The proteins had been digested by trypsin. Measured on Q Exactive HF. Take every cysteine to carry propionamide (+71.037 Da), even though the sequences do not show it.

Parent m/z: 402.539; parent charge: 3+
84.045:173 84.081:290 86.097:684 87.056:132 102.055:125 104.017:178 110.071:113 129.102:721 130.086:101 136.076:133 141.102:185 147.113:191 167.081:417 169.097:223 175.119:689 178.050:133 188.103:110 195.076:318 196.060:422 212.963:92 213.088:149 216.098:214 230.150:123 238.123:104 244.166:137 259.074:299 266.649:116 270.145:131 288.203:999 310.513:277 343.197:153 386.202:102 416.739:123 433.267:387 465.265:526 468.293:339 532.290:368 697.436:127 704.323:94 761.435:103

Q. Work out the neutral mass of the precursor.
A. Evaluating 3 × (m/z − 1.00728) gives 1204.595 Da.

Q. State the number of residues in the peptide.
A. Its length is 10 residues.

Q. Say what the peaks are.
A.
mz,ion
84.045,immonium E-H2O
84.081,immonium K-NH3
86.097,immonium L/I
102.055,a1
175.119,y1
213.088,b2-CH4SO
259.074,b2-H2O
266.649,y4²⁺
270.145,int(PAT)
310.513,y8³⁺
416.739,y7²⁺
433.267,y8-CH4SO²⁺
465.265,y8²⁺
468.293,y4-CH4SO
532.290,y4
697.436,y6-CH4SO
761.435,y6

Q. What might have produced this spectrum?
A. EM(+15.99)PATKPLM(+15.99)R - 0.99